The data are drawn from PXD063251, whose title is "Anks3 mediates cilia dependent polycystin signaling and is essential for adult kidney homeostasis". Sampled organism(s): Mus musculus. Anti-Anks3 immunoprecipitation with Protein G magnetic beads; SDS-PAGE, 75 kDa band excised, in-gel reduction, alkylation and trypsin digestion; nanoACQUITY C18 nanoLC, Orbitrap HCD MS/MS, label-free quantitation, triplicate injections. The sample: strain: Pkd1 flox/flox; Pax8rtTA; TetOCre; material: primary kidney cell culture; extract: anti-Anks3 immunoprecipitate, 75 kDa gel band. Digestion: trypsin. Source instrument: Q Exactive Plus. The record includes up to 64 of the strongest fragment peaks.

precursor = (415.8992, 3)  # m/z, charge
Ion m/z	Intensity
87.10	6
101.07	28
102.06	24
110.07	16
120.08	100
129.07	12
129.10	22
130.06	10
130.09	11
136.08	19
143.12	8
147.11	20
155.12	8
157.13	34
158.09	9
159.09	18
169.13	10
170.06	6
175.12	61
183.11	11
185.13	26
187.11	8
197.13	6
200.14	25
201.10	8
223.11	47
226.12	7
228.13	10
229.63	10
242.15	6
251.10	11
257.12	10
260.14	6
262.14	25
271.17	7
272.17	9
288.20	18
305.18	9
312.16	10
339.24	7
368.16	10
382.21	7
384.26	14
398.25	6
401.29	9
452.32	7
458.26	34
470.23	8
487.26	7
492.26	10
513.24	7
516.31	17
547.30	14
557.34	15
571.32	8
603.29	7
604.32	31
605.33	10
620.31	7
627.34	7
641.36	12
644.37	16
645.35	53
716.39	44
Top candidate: KAAIQEFPVDK
ID confidence: secure, 99%
Modified residues: none
Chemical formula: C57H92N14O17
Matched intensity: 34%
Order taken from the database: K1-A2, Q5-E6, P8-V9
Fragment assignments: 101.07 imm. Q | 102.06 imm. E | 120.08 imm. F | 129.10 y1-H2O | 130.09 y1-NH3 | 147.11 y1 | 183.11 b2-NH3 | 200.14 b2 | 229.63 y4++ | 262.14 y2 | 271.17 b3 | 312.16 int PVD | 384.26 b4 | 458.26 y4 | 605.33 y5 | 641.36 b6